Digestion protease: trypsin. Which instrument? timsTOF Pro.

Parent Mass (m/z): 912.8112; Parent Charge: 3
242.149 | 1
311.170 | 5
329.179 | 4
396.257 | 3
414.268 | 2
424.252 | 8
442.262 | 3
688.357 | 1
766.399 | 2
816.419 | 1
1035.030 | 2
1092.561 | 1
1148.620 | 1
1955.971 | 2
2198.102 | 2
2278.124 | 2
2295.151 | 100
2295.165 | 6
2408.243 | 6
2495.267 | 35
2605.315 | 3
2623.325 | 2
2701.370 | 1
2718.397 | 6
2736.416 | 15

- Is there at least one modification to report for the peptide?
  No reportable modification.

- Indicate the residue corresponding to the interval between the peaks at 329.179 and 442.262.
  The gap comes to 113.083. The residue that fits is leucine or isoleucine (L/I), residue mass 113.084.

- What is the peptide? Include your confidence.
  LQSIPEINEQLEHLYLQANEINK
Assignment confidence: 99%

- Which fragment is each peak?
  688.357 y_6; 816.419 y_7; 1092.561 y_9; 1955.971 y_16; 1035.030 y_17^2; 2198.102 y_18; 2295.165 y_19; 2408.243 y_20; 2495.267 y_21; 2623.325 y_22; 242.149 b_2; 329.179 b_3; 442.262 b_4; 766.399 b_13^2; 2278.124 y_19-17; 2605.315 y_22-18; 311.170 b_3-18; 424.252 b_4-18; 414.268 a_4; 2736.416 p

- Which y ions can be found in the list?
  y6, y7, y9, y16, y17, y18, y19, y20, y21 and y22.